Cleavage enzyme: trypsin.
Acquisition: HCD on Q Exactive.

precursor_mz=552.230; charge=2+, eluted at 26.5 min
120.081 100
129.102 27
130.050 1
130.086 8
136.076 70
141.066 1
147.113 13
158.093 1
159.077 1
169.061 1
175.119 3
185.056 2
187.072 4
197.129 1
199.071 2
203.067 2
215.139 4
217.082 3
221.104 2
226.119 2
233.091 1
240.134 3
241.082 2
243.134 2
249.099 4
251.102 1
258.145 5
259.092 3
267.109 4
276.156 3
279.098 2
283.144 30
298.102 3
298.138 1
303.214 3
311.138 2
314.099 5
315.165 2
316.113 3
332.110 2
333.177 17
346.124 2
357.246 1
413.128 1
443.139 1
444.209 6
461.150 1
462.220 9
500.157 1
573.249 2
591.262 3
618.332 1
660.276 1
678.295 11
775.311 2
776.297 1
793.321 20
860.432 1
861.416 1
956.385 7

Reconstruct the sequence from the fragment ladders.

Precursor: m/z 552.230; charge: 2+; neutral mass: 1102.445 Da.

From the C-terminus, the y series, with water plus one proton (19.018) as its origin:
y1 147.113: +128.095 = K
y2 276.156: +129.043 = E
y3 333.177: +57.021 = G
y4 462.220: +129.043 = E
y5 591.262: +129.042 = E
y6 678.295: +87.033 = S
y7 793.321: +115.026 = D
y8 956.385: +163.064 = Y
Last y ion to whole peptide (MH+): 147.07 = F

It matches FYDSEEGEK, which is 1102.445 Da by calculation.

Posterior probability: 99%
Ion assignments: 120.08 immonium F; 129.10 y1-H2O; 130.09 y1-NH3; 136.08 immonium Y; 147.11 y1; 159.08 int EG-CO; 169.06 int EG-H2O; 185.06 int DS-H2O; 187.07 int EG; 199.07 int SE-H2O; 203.07 int DS; 217.08 int SE; 241.08 int EE-H2O; 251.10 int YD-CO; 258.15 y2-H2O; 259.09 int EE; 276.16 y2; 279.10 int YD; 283.14 a2; 298.10 int EEG-H2O; 311.14 b2; 314.10 int DSE-H2O; 315.17 y3-H2O; 316.11 int EEG; 332.11 int DSE; 333.18 y3; 346.12 int SEE; 444.21 y4-H2O; 461.15 int DSEE; 462.22 y4; 573.25 y5-H2O; 591.26 y5; 678.30 y6; 775.31 y7-H2O; 776.30 y7-NH3; 793.32 y7; 956.39 y8